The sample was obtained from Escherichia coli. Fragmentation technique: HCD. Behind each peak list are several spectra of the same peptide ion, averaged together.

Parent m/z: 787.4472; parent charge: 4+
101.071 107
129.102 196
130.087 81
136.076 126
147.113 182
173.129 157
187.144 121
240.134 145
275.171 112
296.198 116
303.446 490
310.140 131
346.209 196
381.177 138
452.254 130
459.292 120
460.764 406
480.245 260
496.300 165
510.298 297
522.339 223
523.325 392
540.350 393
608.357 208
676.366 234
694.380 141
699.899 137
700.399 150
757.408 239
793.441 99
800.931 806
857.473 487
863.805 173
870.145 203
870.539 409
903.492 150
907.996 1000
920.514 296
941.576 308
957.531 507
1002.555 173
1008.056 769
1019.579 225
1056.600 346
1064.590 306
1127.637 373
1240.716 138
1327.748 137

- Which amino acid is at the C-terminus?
  Lysine, K.

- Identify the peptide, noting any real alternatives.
  QKVALPPDAVLTVTLSDASLADAPSKVLAQK
Chance of being right: 0.99

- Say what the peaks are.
  908.00: y18²⁺, 800.93: y16²⁺, 1008.06: y20²⁺, 957.53: y19²⁺, 857.47: y17²⁺, 870.54: y8, 460.76: b9²⁺, 540.35: b5, 523.33: b5-NH3, 1127.64: y11, 1056.60: y10, 941.58: y9, 1064.59: y21²⁺, 510.30: b10²⁺, 920.51: b9, 480.25: int. PPDAV, 757.41: y15²⁺, 1019.58: b10, 522.34: b5-H2O, 608.36: b12-H2O²⁺, 346.21: y3, 129.10: y1-H2O, 147.11: y1, 863.81: b26³⁺, 1002.56: b10-NH3, 903.49: b9-NH3, 700.40: y14²⁺ M+1, 240.13: b2-NH3, 381.18: int. PPDA, 1240.72: y12, 1327.75: y13, 699.90: y14²⁺, 310.14: int. PPD, 452.25: b9-NH3²⁺, 459.29: y4, 275.17: y2, 101.07: a1, 130.09: y1-NH3

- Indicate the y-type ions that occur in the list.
  y1, y2, y3, y4, y8, y9, y10, y11, y12, y13, y14, y15, y16, y17, y18, y19, y20 and y21.

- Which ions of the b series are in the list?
  b5, b9, b10 and b26.

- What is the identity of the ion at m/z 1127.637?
  m/z 1127.637 is identified as y11, representing the last 11 residues (ADAPSKVLAQK), charge 1+.

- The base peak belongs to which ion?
  The ion observed at m/z 907.996 is y18²⁺. It represents the last 18 residues (TLSDASLADAPSKVLAQK), charge 2+.